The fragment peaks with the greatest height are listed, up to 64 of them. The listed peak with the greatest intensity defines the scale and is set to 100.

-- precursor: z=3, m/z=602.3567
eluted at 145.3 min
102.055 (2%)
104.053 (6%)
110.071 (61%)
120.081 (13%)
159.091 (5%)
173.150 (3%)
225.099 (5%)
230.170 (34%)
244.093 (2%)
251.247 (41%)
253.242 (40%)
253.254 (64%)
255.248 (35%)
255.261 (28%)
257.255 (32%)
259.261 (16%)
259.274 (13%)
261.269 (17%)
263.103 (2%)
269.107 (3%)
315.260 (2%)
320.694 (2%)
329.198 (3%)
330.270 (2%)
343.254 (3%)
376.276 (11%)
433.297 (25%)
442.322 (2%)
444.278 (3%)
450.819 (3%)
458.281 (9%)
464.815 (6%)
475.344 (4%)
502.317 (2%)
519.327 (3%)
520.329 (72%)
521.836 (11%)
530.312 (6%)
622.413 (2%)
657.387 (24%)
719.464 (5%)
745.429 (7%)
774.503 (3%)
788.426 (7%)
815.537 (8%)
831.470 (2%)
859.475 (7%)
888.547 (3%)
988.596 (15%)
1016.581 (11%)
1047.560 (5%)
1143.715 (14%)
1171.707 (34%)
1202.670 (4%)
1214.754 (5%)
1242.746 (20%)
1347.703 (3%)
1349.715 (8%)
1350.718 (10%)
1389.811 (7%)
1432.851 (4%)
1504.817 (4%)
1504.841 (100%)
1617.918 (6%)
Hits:
1) [+229.1629]-VLSTDNINPFVK[+229.1629] (prob. 0.90)
Mass error: -1.0 ppm
Share of listed intensity explained: 9%
Backbone bonds with an ion: 7 of 11
From protein: alanine transaminase (MGAL_10B083291, A0A8B6CBI6)
Residues: 33-44
Observed mass: 1804.048 Da
Matched peaks:
376.276  y1
475.344  y2
622.413  y3
719.464  y4
442.322  b2
745.429  b5
859.475  b6
120.081  immonium F
230.170  whole tag
Probably co-isolated: [+229.1629]-LDK[+229.1629]INEAFDLMHSGK[+229.1629]/4 at m/z 602.09, with y2 433.297, b2 458.281, y3 520.329, y4 657.387, y5 788.426, b3 815.537, b6 1171.707, b7 1242.746, b8 1389.811, b9 1504.841, b10 1617.918

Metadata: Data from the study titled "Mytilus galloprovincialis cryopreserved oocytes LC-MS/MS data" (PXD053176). The sample is from Mytilus galloprovincialis. Peptides were generated by digestion with trypsin. What were the spectra measured on? LTQ Orbitrap Elite.